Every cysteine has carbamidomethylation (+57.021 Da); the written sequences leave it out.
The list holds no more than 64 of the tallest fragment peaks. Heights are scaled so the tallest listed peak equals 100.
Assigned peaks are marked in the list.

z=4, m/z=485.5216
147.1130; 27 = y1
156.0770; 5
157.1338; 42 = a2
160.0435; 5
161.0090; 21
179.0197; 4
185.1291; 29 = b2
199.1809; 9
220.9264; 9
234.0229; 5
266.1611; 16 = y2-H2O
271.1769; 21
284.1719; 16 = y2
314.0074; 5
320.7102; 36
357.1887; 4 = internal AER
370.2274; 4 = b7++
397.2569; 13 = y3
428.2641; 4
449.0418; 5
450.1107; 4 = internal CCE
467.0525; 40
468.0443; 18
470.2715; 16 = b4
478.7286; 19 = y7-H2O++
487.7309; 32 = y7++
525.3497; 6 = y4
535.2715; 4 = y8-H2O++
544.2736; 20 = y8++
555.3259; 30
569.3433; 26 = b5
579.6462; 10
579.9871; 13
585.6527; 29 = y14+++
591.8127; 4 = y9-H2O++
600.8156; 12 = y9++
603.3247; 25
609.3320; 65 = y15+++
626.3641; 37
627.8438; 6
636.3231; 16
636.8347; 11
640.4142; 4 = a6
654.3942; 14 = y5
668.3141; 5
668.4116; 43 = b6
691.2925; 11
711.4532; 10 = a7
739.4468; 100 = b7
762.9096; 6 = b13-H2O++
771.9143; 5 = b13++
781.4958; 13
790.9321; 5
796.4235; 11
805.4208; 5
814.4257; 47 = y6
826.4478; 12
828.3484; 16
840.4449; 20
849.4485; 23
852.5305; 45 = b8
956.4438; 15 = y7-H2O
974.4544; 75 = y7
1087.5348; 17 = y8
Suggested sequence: LAERVVALICCEKLHK (confidence 0.99)
PTMs: only the fixed ones
Elemental formula: C84H147N25O23S2
Calculated mass: 1938.0543 Da
Protein: Endoribonuclease Dicer (DICER1, Q9UPY3)
Residues the ladder does not order: E3-R4

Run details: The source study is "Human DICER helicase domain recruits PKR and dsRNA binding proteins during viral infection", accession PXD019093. The sample was prepared from Homo sapiens. The study asks how the RNase DICER takes part in the antiviral response of human cells. It maps the DICER interactome by anti-HA immunoprecipitation and mass spectrometry in DICER-knockout HEK293T cells complemented with FLAG-HA-tagged DICER. These cells were mock-infected or infected with Sindbis virus or Semliki forest virus, and anti-MYC immunoprecipitation served as the control. Recorded for this sample: material: cell lysate; treatment: Semliki forest virus infection; extract: anti-HA immunoprecipitation. Data were collected on Q Exactive.